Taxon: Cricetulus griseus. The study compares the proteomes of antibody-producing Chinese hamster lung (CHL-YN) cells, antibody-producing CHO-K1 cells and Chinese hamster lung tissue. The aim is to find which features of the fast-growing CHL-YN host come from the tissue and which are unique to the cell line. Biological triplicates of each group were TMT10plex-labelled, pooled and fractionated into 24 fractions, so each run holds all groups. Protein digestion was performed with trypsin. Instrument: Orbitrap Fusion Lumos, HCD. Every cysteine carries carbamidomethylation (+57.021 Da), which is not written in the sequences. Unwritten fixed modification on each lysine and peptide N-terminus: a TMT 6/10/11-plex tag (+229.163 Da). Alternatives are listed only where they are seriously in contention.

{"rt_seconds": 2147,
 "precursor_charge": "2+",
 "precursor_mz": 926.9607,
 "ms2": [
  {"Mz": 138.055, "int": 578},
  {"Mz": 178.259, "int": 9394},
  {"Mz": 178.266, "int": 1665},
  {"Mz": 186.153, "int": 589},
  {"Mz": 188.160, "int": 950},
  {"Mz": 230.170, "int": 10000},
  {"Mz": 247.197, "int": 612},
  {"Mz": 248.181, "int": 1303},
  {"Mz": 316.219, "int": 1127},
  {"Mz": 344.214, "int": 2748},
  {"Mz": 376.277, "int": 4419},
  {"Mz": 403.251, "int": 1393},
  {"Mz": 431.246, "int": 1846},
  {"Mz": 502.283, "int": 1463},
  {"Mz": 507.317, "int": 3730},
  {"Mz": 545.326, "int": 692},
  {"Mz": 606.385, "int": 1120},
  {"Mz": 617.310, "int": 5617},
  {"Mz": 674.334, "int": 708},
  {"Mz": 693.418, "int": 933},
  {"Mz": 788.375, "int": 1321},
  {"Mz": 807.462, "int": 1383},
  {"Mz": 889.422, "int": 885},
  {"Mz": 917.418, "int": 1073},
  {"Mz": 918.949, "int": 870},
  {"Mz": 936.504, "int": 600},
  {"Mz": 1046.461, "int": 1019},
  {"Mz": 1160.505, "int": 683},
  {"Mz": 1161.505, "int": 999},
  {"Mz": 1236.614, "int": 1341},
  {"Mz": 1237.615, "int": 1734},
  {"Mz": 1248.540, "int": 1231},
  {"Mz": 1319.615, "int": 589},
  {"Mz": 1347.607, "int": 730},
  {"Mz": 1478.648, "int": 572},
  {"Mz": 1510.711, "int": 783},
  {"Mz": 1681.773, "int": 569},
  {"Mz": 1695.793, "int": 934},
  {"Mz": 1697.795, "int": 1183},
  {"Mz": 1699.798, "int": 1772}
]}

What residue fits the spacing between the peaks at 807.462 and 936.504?
The step is 129.042; glutamate (E) has residue mass 129.043 and matches it.

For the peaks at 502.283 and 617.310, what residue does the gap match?
Measured gap 115.027 versus residue mass 115.027: a match to aspartate (D).

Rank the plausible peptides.
NSADGNEENSVMK - 99%

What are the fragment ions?
230.170	cleaved tag
316.219	a1+
344.214	b1+
376.277	y1+
403.251	a2+
431.246	b2+
502.283	b3+
507.317	y2+
606.385	y3+
617.310	b4+
674.334	b5+
693.418	y4+
788.375	b6+
807.462	y5+
889.422	a7+
917.418	b7+
936.504	y6+
1046.461	b8+
1160.505	b9+
1236.614	y9+
1237.615	y9+ M+1

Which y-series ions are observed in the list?
y1, y2, y3, y4, y5, y6 and y9.